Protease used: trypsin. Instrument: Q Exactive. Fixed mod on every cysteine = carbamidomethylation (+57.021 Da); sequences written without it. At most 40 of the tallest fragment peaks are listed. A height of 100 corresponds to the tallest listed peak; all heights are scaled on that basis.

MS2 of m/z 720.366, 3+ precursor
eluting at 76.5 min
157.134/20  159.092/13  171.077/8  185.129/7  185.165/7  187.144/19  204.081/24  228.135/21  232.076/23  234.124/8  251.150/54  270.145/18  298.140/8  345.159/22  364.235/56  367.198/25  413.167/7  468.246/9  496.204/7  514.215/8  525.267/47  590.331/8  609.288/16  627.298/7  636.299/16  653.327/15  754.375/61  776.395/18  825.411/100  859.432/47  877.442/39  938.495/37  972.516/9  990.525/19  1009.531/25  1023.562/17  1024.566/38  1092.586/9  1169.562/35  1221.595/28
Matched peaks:
y3 367.198
y4 468.246
y5 525.267
y6 653.327
y7 754.375
y8 825.411
y9 938.495
y10 1009.531
y11 1169.562
b2 251.150
b3 364.235
b5 590.331
b7 776.395
b8 877.442
b9 990.525
b11 1221.595
y6-NH3 636.299
b8-H2O 859.432
b9-H2O 972.516
int AI-CO 157.134
int AI 185.129
int CA-CO 204.081
int CA 232.076
int PEA 298.140
int ICA 345.159
int PEAD 413.167
int PEADT 514.215
int PEADTI 627.298
Plausible peptides:
* IHLPEADTICAIATQGTGYK: near certain
PTMs: only the fixed ones | Molecular formula: C94H151N25O31S | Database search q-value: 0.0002 | Measured neutral mass: 2158.076 Da | Stretches of unproven order: I1-H2, P4-E5, A6-D7, G18-K20